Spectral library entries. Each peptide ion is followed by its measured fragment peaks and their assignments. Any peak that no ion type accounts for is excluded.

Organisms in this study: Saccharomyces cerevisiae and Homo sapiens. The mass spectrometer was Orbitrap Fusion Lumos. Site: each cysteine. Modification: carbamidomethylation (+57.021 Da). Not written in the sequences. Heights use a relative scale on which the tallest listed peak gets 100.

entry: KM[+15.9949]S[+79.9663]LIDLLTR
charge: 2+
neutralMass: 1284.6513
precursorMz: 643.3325
msms:
  175.118: 16  # y1
  212.139: 13  # b2-CH4SO
  276.137: 11  # b2
  502.334: 25  # y4
  594.343: 100  # precursor-H3PO4²⁺
  611.332: 70  # precursor-CH4SO²⁺
  617.359: 15  # y5
  634.820: 11  # precursor-NH3²⁺
  730.438: 20  # y6
  843.526: 27  # y7
  1059.583: 14  # y9-H3PO4
Assignment confidence: very high

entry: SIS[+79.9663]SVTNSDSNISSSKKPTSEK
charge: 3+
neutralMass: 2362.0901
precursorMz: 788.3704
msms:
  173.128: 33  # a2
  201.123: 11  # b2
  270.144: 5  # b3-H3PO4
  357.177: 11  # b4-H3PO4
  368.121: 7  # b3
  456.246: 7  # b5-H3PO4
  536.211: 6  # b5-H2O
  539.793: 5  # y10²⁺
  561.287: 13  # y5
  696.870: 8  # y13²⁺
  755.712: 40  # precursor-H3PO4³⁺
  797.899: 16  # y15²⁺
  854.921: 29  # y16²⁺
  896.439: 10  # y17-H2O²⁺
  896.935: 15  # y17-NH3²⁺
  904.507: 5  # y8
  905.445: 100  # y17²⁺
  954.980: 18  # y18²⁺
  991.534: 4  # y9
  998.496: 9  # y19²⁺
  998.996: 13  # y19²⁺ 13C
  1033.006: 20  # y20-H3PO4²⁺
  1078.571: 11  # y10
  1081.998: 17  # y20²⁺
Assignment confidence: high
Other possibilities: SISS[+79.9663]VTNSDSNISSSKKPTSEK - very low

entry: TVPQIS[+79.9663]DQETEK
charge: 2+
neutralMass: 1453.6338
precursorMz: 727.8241
msms:
  129.102: 8  # y1-H2O
  147.112: 6  # y1
  173.128: 27  # a2
  201.123: 7  # b2
  226.118: 23  # internal-PQ
  339.202: 7  # internal-PQI
  377.203: 5  # y3
  578.778: 100  # y10-H3PO4²⁺
  618.761: 4  # y10-H2O²⁺
  619.254: 8  # y10-NH3²⁺
  621.228: 3  # internal-PQIS[+79.9663]D
  627.766: 98  # y10²⁺
  634.304: 7  # y5
  749.328: 6  # y6
  818.349: 10  # y7-H3PO4
  916.328: 9  # y7
  931.434: 36  # y8-H3PO4
  1029.414: 6  # y8
  1059.491: 5  # y9-H3PO4
  1156.546: 24  # y10-H3PO4
  1254.520: 13  # y10
Assignment confidence: very high